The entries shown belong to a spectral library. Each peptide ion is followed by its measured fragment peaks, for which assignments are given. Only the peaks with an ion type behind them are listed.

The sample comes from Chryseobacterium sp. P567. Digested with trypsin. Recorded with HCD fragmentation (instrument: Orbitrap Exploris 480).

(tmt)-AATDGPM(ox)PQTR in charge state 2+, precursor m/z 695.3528
175.12: 3.2% <y1>
230.17: 6.1% <tag ion>
259.14: 1.6% <y2-NH3>
273.21: 2.0% <a1>
301.21: 4.3% <b1>
344.25: 1.1% <a2>
372.24: 2.6% <b2>
473.29: 1.9% <b3>
484.25: 3.0% <y4-NH3>
501.28: 2.5% <y4>
560.32: 2.4% <a4>
588.32: 23.3% <b4>
645.34: 3.4% <b5>
663.35: 100.0% <precursor-CH4SO 2+>
681.37: 1.5% <y6-CH4SO>
686.35: 1.1% <precursor-H2O 2+>
738.39: 24.9% <y7-CH4SO>
802.39: 5.5% <y7>
825.43: 4.8% <b7-CH4SO>
853.41: 1.3% <y8-CH4SO>
889.43: 2.4% <b7>
954.46: 1.5% <y9-CH4SO>
1025.50: 3.0% <y10-CH4SO>
1096.54: 2.4% <b9-H2O>
Reliability: firm, 99%

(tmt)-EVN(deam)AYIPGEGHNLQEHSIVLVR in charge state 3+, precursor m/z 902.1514
110.07: 41.4% <immonium H>
136.08: 28.5% <immonium Y>
155.08: 4.0% <internal PG>
167.09: 6.4% <internal GH-CO>
175.12: 26.7% <y1>
195.09: 5.1% <internal GH>
230.17: 12.2% <tag ion>
252.11: 4.3% <internal HN>
274.19: 5.9% <y2>
284.12: 6.0% <internal PGE>
309.13: 4.2% <internal GHN>
331.22: 4.9% <a1>
341.15: 7.4% <internal PGEG>
359.21: 18.0% <b1>
387.27: 10.8% <y3>
458.28: 7.6% <b2>
478.20: 10.6% <internal PGEGH>
486.34: 9.8% <y4>
573.31: 34.6% <b3>
592.25: 11.5% <internal PGEGHN>
599.42: 6.2% <y5>
644.35: 44.7% <b4>
654.37: 4.7% <y11 2+>
686.46: 19.1% <y6>
699.35: 10.4% <b11 2+>
722.90: 8.5% <y12 2+>
751.42: 8.2% <y13 2+>
756.37: 21.5% <b12 2+>
779.41: 15.9% <a5>
807.41: 100.0% <b5>
812.91: 8.2% <b13 2+>
823.51: 30.8% <y7>
876.94: 3.7% <b14 2+>
883.97: 5.6% <y16-H2O 2+>
884.46: 17.8% <y16-NH3 2+>
892.50: 8.4% <a6>
892.97: 31.9% <y16 2+>
893.47: 39.0% <y16 2+ isotope>
896.14: 6.2% <precursor-H2O 3+>
896.47: 13.8% <precursor-NH3 3+>
920.49: 88.5% <b6>
941.46: 4.0% <b15 2+>
952.56: 26.1% <y8>
1063.59: 5.7% <y9-NH3>
1080.62: 32.4% <y9>
1193.70: 24.7% <y10>
1203.60: 6.8% <b9>
1260.63: 10.5% <b10>
1290.71: 5.2% <y11-NH3>
1307.74: 22.6% <y11>
1501.82: 4.1% <y13>
1502.82: 4.2% <y13 isotope>
1784.94: 15.6% <y16>
Reliability: good, 90%

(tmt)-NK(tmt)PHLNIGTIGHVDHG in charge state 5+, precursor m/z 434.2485
110.07: 100.0% <immonium H>
195.09: 8.4% <y2-H2O>
200.14: 19.7% <internal LN-CO>
213.10: 18.7% <y2>
228.13: 12.3% <internal LN>
230.17: 6.6% <tag ion>
253.09: 5.9% <internal DH>
273.62: 3.6% <y5-H2O 2+>
282.63: 12.9% <y5 2+>
294.16: 3.7% <y14 5+>
311.14: 7.0% <y6 2+>
312.53: 17.1% <b4 3+>
328.12: 14.1% <y3>
344.21: 5.8% <b1>
350.23: 6.6% <b5 3+>
351.24: 66.0% <b2 2+>
352.16: 8.0% <internal HVD>
367.68: 3.3% <y7 2+>
388.24: 45.3% <b6 3+>
399.77: 13.0% <b3 2+>
409.18: 10.8% <y4-H2O>
425.94: 6.7% <b7 3+>
427.19: 17.9% <y4>
437.71: 4.2% <y9-H2O 2+>
444.94: 14.6% <b8 3+>
446.72: 6.4% <y9 2+>
468.30: 86.5% <b4 2+>
524.84: 9.6% <b5 2+>
546.24: 4.3% <y5-H2O>
564.25: 8.2% <y5>
581.86: 23.0% <b6 2+>
621.27: 20.7% <y6>
638.40: 3.8% <b7 2+>
666.91: 10.5% <b8 2+>
708.43: 9.7% <b9-H2O 2+>
717.43: 5.9% <b9 2+>
734.36: 4.9% <y7>
874.41: 3.2% <y9-H2O>
892.43: 11.4% <y9>
Reliability: firm, 99%